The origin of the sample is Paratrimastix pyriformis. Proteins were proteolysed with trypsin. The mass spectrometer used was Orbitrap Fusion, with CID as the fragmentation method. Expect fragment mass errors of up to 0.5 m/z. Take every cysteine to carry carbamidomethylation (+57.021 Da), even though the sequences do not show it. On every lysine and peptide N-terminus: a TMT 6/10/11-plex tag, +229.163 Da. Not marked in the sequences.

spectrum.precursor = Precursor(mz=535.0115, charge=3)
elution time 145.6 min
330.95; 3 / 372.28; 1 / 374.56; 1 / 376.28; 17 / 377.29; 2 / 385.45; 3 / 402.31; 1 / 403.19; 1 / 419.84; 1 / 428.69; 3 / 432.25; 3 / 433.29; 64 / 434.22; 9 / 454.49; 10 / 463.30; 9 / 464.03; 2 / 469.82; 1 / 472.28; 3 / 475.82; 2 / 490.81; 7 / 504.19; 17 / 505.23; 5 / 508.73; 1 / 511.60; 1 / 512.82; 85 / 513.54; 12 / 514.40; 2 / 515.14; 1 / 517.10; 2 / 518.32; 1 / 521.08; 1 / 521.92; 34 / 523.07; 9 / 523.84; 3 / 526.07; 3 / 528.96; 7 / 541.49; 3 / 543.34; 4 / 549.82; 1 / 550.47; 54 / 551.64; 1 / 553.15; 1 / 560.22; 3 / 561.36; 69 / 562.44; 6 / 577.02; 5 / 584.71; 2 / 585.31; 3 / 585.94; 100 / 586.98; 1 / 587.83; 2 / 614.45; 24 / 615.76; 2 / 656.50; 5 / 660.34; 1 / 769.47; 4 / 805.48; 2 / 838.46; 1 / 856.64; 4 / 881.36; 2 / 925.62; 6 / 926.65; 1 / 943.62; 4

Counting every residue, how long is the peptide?
12 residues.

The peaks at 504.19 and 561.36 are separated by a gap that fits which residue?
Observed difference: 57.17. Matching residue: glycine (G). Residue mass: 57.02.

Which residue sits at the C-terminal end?
Lysine, written K.

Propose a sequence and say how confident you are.
ILSLLSSVGAGK [99%]

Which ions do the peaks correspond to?
585.94	b10^2+
512.82	b8-18^2+
561.36	y4
433.29	y2
550.47	b9^2+
521.92	b8^2+
614.45	b11^2+
504.19	y3
376.28	y1
463.30	b7-18^2+
434.22	y2 iso1
562.44	y4 iso1
925.62	b7-18
505.23	y3 iso1
656.50	b4
769.47	b5
943.62	b7
856.64	b6
541.49	b9-18^2+
472.28	b7^2+
377.29	y1 iso1
926.65	b7-18 iso1

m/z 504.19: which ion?
You are looking at y3 at m/z 504.19, which corresponds to the last 3 residues (AGK), charge 1+.

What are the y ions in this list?
y1, y2, y3 and y4.

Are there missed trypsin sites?
None were missed.